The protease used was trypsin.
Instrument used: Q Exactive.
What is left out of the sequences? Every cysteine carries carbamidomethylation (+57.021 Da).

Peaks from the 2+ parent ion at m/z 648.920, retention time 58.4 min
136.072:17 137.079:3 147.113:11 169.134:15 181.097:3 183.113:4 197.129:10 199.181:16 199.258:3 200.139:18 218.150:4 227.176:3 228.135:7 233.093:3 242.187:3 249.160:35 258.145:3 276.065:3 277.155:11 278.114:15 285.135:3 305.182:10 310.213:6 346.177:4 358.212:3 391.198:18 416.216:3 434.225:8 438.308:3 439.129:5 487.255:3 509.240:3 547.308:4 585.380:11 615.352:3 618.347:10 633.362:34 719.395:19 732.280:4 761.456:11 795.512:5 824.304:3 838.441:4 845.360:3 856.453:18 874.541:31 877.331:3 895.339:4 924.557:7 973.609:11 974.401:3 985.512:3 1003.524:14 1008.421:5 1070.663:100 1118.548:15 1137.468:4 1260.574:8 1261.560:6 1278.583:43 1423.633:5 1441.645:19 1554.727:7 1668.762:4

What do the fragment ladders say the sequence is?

The neutral mass is 1295.825 Da for the 2+ precursor at m/z 648.920.

From a start of water plus a proton (19.018), the y ions read from the C-terminal end:
y1 147.113: +128.095 = K
y? 633.362: +486.249 = an unresolved gap
y? 761.456: +128.094 = K
y? 874.541: +113.085 = L/I
y? 973.609: +99.068 = V
y? 1070.663: +97.054 = P
Interval from the last y ion to the full peptide (MH+): 226.17 = a mass that would fit L/I + L/I

Partial sequence: [226.17]PVLK[486.249]K. Any L could be I.

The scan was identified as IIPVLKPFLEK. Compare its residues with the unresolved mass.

The gap of 226.17 is II, calculated 226.168.
The gap of 486.249 is PFLE, calculated 486.248.
Peptide mass: 1295.822 Da (calculated).

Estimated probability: 0.99
Peak annotations: 147.11 y1, 199.18 a2, 227.18 b2, 258.15 y2-18, 310.21 int. IPV, 358.21 int. PFL, 438.31 int. PVLK, 487.26 int. PFLE, 615.35 y5-18, 633.36 y5, 761.46 y6, 874.54 y7, 973.61 y8, 1070.66 y9
Likely co-fragmented peptide: IYNLYCDFHTAIESAK (3+), giving 218.15 y2, 277.16 b2, 305.18 y3, 391.20 b3, 434.23 y4, 547.31 y5, 618.35 y6, 719.40 y7, 856.45 y8, 1003.52 y9, 1118.55 y10, 1278.58 y11, 1441.65 y12, 1554.73 y13, 1668.76 y14